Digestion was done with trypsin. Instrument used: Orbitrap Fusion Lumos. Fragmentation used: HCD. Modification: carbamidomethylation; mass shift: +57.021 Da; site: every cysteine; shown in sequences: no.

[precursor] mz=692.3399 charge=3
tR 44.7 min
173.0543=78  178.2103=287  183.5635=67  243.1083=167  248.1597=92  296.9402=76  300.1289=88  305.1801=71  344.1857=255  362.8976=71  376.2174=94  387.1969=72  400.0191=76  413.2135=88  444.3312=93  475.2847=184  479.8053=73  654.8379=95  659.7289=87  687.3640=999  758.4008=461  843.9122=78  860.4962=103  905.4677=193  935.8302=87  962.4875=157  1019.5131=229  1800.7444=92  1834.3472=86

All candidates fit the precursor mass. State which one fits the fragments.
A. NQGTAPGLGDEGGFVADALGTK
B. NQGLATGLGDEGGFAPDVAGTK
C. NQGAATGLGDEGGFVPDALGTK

(B)
Number of matched b and y ions: 4 for A, 13 for B and 4 for C.

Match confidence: almost certain
What each peak is:
  248.1597 y2
  305.1801 y3
  376.2174 y4
  475.2847 y5
  687.3640 y7
  344.1857 y7^2+
  758.4008 y8
  905.4677 y9
  962.4875 y10
  1019.5131 y11
  243.1083 b2
  300.1289 b3
  413.2135 b4
  173.0543 internal-GD